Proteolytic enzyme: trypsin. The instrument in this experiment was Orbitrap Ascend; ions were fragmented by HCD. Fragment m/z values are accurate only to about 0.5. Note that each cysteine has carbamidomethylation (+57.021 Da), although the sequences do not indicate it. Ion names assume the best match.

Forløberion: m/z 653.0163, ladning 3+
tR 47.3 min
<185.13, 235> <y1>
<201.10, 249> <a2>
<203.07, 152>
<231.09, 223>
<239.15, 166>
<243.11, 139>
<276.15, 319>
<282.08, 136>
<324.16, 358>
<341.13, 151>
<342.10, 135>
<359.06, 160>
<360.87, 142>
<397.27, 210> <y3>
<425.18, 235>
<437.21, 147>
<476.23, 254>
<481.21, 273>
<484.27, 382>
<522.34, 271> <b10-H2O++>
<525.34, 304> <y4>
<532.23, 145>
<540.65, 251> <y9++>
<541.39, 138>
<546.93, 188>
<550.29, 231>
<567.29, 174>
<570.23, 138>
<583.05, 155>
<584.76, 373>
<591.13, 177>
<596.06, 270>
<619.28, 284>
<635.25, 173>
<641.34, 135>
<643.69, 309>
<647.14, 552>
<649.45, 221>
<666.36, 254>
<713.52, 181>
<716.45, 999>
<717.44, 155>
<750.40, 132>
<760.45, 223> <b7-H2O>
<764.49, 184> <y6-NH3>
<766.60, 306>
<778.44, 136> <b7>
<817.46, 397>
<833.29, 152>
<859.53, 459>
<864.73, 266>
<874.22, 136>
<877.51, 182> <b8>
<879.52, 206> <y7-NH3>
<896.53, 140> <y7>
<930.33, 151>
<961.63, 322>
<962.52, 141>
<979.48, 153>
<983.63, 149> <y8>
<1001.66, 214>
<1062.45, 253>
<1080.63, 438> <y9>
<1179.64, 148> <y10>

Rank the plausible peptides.
#1 EVLGEHIVPSDQQQIVR(+10.01) (99%)

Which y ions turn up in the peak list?
y1, y3, y4, y7, y8, y9 and y10.

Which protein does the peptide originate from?
Probable RNA-binding protein EIF1AD (EIF1AD, Q8N9N8), residues 13 to 29.